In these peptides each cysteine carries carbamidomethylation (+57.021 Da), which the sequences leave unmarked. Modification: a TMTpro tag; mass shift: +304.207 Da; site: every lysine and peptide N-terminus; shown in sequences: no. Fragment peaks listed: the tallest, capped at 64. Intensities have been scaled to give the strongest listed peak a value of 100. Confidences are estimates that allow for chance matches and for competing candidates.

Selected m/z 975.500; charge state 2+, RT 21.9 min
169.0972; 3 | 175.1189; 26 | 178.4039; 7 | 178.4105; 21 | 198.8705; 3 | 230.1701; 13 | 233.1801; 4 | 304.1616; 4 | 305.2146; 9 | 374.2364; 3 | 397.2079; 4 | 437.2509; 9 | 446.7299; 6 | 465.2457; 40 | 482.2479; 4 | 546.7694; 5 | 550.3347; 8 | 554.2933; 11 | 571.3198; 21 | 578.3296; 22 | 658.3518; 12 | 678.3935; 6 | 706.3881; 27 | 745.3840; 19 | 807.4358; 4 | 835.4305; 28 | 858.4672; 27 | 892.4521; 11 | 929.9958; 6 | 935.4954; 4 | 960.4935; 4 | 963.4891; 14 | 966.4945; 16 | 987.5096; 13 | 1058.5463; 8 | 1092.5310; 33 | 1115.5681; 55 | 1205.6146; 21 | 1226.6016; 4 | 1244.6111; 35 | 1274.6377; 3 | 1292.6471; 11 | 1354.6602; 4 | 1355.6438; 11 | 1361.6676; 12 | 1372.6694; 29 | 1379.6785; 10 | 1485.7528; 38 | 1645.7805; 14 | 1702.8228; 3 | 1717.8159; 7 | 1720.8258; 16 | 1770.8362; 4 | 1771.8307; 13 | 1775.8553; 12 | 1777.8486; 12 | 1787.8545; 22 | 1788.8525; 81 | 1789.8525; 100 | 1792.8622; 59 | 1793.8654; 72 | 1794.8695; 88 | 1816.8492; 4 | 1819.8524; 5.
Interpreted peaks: 169.0972 -> internal PA; 175.1189 -> y1; 304.1616 -> y2; 305.2146 -> tag ion; 397.2079 -> internal PAVE; 437.2509 -> a1; 465.2457 -> b1; 550.3347 -> a2; 554.2933 -> y5-NH3; 571.3198 -> y5; 578.3296 -> b2; 658.3518 -> y6; 678.3935 -> a3; 706.3881 -> b3; 745.3840 -> y7; 807.4358 -> a4; 835.4305 -> b4; 858.4672 -> y8; 892.4521 -> b5; 935.4954 -> a6; 963.4891 -> b6; 966.4945 -> precursor-H2O++; 987.5096 -> y9; 1058.5463 -> y10; 1092.5310 -> b7; 1115.5681 -> y11; 1205.6146 -> b8; 1226.6016 -> y12-H2O; 1244.6111 -> y12; 1274.6377 -> b9-H2O; 1292.6471 -> b9; 1354.6602 -> y13-H2O; 1355.6438 -> y13-NH3; 1361.6676 -> b10-H2O; 1372.6694 -> y13; 1379.6785 -> b10; 1485.7528 -> y14
Sequence: CLQEGAEISSPAVER
Match confidence: high
PTMs: only the fixed ones
Formula: C75[13C]7H137N21[15N]2O29S
Calculated monoisotopic mass: 1948.9849 Da
Share of listed intensity explained: 51%
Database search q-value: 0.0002

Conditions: Sample from Homo sapiens. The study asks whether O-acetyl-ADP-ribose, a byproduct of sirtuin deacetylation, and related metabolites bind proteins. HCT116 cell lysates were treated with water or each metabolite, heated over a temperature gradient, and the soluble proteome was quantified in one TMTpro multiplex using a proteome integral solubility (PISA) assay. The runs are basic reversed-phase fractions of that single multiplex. Recorded for this sample: strain: HCT116; material: cell lysate; extract: soluble fraction after 48-58 °C heat gradient; multiplexed treatments: water control, O-acetyl-ADP-ribose, ADP-ribose, nicotinamide, NAD, AMP (1 mM each). Protease for the digest: trypsin. Tandem mass spectra were obtained on Orbitrap Fusion Lumos by means of HCD fragmentation.